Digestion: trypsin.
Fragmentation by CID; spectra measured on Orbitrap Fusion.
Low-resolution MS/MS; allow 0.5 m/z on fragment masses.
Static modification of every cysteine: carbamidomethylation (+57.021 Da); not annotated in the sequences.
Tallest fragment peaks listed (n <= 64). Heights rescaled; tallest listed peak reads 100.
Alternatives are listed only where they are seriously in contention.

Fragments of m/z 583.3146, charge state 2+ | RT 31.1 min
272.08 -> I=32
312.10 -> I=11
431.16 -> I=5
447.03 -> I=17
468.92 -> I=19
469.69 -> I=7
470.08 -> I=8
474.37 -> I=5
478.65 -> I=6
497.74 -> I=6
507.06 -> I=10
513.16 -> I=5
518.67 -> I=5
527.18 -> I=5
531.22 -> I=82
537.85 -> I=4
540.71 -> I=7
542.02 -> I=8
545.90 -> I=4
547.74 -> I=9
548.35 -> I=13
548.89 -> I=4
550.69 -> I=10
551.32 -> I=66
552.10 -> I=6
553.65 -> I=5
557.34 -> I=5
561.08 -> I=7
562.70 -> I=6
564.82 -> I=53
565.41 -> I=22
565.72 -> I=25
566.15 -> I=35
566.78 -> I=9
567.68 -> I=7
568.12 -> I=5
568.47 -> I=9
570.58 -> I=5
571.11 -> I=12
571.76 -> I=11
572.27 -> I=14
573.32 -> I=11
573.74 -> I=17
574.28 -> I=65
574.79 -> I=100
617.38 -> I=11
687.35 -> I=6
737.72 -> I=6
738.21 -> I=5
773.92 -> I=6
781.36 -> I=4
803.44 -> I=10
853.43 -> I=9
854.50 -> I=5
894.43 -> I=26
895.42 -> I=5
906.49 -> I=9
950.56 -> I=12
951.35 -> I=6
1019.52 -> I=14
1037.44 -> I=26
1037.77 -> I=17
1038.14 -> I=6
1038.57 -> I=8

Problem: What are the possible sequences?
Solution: KSFADNATALK
How sure: strong

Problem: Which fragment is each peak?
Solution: b_5-H2O+ at 531.22 | parent-H2O++ at 574.79 | y_6+ at 617.38 | y_8+ at 803.44 | b_9+ at 906.49 | y_9+ at 950.56 | b_10+ at 1019.52 | y_10+ at 1037.44

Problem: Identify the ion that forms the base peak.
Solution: The ion observed at m/z 574.79 is parent-H2O++. It represents the whole peptide after loss of water.